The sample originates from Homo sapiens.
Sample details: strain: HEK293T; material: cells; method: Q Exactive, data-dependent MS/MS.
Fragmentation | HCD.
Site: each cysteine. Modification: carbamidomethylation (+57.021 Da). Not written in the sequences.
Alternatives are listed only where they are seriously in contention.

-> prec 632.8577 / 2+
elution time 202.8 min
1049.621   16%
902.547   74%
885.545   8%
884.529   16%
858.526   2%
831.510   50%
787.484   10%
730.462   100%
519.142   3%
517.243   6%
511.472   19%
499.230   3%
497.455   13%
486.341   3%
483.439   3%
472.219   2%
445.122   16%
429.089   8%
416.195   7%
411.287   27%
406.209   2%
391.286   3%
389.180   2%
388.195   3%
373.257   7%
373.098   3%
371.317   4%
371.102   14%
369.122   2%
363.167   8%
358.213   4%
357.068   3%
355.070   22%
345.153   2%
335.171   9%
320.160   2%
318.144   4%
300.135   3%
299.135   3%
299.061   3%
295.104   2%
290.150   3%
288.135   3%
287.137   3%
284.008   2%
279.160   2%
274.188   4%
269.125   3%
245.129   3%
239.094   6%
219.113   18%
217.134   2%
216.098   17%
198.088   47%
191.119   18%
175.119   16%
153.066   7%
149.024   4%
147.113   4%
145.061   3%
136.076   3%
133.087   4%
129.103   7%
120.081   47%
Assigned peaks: {"120.08": "imm(F)", "145.06": "b2", "175.12": "y1", "191.12": "int(AF-CO)", "198.09": "b3-H2O", "216.10": "b3", "217.13": "int(PF-CO)", "219.11": "int(AF)", "245.13": "int(PF)", "274.19": "y2", "290.15": "int(AFA)", "320.16": "int(FAT)", "335.17": "a4", "345.15": "b4-H2O", "358.21": "int(PFL)", "363.17": "b4", "373.26": "y3", "416.20": "b5-H2O", "486.34": "y4", "517.24": "b6-H2O", "730.46": "y6", "831.51": "y7", "884.53": "y8-H2O", "902.55": "y8", "1049.62": "y9"}
Proposed peptide: GSAFATPFLVVR
P(correct): 99%
Modifications: none | Chemical formula: C60H93N15O15 | Theoretical neutral mass: 1263.6976 Da | Precursor mass error: +2.6 ppm | Source protein: Cytochrome c oxidase subunit 7C, mitochondrial (COX7C, P15954) | Position in protein: 46-57 | Protein's organism: Homo sapiens | Observed mass: 1263.701 Da